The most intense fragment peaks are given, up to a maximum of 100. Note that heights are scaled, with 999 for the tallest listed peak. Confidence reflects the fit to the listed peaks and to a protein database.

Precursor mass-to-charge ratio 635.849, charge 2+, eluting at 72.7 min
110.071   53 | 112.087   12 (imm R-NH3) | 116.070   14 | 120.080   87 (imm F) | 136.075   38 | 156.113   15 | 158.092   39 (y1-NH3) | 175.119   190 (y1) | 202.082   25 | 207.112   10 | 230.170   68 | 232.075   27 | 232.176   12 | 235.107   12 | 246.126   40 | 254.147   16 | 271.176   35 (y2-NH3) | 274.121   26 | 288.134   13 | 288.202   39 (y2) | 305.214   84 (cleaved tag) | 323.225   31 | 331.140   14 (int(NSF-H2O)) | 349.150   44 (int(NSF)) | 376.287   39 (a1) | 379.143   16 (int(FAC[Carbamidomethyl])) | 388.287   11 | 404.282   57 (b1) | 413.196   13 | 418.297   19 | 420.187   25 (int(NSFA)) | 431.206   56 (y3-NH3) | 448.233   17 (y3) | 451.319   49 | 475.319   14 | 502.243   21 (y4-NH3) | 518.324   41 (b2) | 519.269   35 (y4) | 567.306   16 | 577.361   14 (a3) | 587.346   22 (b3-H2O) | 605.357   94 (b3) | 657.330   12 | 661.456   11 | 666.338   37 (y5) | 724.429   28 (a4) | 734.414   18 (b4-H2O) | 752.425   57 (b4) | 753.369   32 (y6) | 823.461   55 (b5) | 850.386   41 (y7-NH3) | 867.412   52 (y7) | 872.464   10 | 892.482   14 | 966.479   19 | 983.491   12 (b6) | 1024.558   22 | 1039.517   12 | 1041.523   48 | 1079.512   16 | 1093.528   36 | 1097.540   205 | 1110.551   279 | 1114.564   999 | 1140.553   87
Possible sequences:
1. [TMTpro]-VNSFAC[Carbamidomethyl]LR (near certain, 99%)
Mods: a TMTpro tag on the N-terminus and carbamidomethylation on C6
Molecular formula: C49[13C]7H92N14[15N]2O15S
Intensity explained: 36%
Bonds covered: 7 of 7
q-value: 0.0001
Source protein: Monofunctional C1-tetrahydrofolate synthase, mitochondrial (Mthfd1l, Q3V3R1)
Residues: 445-452
Protein's organism: Mus musculus
Precursor neutral mass: 1269.683 Da

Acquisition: Sample origin: Mus musculus. Conditions of this sample: material: chondrocytes; extract: total protein (unenriched); fraction: 11. Cleavage enzyme: trypsin. The peptides were measured on Orbitrap Fusion Lumos.